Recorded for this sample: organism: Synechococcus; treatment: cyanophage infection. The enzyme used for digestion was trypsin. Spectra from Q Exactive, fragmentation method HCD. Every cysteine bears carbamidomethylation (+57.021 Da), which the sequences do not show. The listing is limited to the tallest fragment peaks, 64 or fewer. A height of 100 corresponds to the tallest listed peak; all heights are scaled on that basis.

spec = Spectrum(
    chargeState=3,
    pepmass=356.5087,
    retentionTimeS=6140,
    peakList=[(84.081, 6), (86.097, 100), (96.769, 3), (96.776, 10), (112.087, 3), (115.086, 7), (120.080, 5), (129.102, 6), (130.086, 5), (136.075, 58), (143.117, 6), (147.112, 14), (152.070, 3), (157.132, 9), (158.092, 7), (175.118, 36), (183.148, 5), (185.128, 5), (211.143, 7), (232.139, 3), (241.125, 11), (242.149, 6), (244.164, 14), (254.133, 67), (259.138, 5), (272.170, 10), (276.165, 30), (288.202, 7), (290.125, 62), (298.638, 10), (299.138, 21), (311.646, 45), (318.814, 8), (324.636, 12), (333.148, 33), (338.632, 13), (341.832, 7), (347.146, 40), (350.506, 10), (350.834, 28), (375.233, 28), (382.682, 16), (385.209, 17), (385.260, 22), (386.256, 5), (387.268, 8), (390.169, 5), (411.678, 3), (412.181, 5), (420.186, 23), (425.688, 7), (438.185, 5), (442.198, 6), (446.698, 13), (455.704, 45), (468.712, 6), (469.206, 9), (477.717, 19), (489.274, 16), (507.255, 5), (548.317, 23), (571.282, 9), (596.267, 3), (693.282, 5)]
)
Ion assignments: 86.097 (L/I immonium), 175.118 (y1+), 276.165 (y2+), 375.233 (y3+), 350.834 (p-NH3+++), 477.717 (y9++), 489.274 (y4+), 350.506 (p-H2O+++), 157.132 (a2+), 469.206 (y9-NH3++), 318.814 (y9+++), 158.092 (y1-NH3+), 242.149 (AGL internal), 468.712 (y9-H2O++), 442.198 (y8++), 259.138 (y2-NH3+), 693.282 (b7+), 185.128 (b2+), 112.087 (R-NH3 immonium)
Sequence: LAAGLDNVTR, carrying a calcium ion in place of two protons (+37.947 Da) at an undetermined site
Confidence: high
Precursor neutral mass: 1066.504 Da